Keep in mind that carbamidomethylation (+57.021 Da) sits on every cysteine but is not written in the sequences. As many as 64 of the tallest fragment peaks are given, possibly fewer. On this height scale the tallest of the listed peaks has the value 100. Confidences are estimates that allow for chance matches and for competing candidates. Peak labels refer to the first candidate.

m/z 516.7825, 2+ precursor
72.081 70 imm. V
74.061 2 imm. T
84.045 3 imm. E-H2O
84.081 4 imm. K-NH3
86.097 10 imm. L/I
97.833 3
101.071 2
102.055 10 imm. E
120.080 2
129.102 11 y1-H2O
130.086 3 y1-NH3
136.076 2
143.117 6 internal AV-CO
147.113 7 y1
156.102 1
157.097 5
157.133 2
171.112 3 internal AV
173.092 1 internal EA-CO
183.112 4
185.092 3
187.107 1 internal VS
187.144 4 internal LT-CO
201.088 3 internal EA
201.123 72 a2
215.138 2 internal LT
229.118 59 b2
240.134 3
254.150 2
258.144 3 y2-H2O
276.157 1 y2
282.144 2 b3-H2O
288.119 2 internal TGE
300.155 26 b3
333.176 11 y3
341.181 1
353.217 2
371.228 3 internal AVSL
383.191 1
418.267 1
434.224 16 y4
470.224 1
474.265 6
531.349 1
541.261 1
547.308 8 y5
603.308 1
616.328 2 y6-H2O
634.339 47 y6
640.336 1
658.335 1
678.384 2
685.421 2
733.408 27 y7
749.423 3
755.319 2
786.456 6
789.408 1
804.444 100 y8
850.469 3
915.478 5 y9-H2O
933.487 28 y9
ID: VEAVSLTGEK
Confidence in the match: confident
Other contenders: none found
Elemental formula: C44H77N11O17
Precursor mass error: +0.5 ppm
Cleavages seen: 9 of 9
Species: Flavobacterium johnsoniae
Measured neutral mass: 1031.550 Da

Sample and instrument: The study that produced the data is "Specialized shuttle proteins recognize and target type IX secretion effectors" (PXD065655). The sample was obtained from Flavobacterium johnsoniae. The proteins had been digested by trypsin. Data were collected on Q Exactive Plus. Processing: isotope clusters collapsed and converted to charge 1; other peaks left as measured.